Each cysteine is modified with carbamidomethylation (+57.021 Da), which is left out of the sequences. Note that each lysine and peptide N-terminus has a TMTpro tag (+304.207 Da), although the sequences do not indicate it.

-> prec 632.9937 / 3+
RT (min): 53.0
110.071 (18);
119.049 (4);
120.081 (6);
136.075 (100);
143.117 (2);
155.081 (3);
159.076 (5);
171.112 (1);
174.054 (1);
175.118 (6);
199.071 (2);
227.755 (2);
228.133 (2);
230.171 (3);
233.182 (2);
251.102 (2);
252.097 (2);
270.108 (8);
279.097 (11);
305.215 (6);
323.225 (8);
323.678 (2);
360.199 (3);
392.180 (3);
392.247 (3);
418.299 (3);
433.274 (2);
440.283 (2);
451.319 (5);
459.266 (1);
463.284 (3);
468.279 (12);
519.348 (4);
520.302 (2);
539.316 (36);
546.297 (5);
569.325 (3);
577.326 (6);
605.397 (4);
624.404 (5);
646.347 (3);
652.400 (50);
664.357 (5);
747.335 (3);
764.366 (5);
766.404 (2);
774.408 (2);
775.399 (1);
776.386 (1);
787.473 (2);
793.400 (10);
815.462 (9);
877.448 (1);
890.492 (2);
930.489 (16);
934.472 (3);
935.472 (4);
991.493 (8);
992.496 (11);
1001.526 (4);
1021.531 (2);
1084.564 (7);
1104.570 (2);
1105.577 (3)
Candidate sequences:
1. SANSELGGIW(diox)SVGQR: 90%
Mods: dioxidation on W10
Formula: C74[13C]7H130N22[15N]2O28
Calculated mass: 1895.9662 Da
Mass error: -3.6 ppm
Explained intensity: 16%
Bonds covered: 13 of 14
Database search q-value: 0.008
Protein match: COP9 signalosome complex subunit 8 (COPS8, Q99627)
Order not shown by the fragments: G13-Q14
Ions assigned: 175.118 -> y1, 305.215 -> cleaved tag, 360.199 -> y3, 392.247 -> b1, 459.266 -> y4, 463.284 -> b2, 546.297 -> y5, 577.326 -> b3, 646.347 -> b4-18, 664.357 -> b4, 747.335 -> y6-17, 764.366 -> y6, 793.400 -> b5, 877.448 -> y7, 934.472 -> y8, 991.493 -> y9, 1104.570 -> y10

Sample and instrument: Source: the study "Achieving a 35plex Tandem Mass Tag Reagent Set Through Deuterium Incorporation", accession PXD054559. Sample source (organism): Homo sapiens. Sample details: material: cells. Protease: trypsin. The fragments were produced by HCD.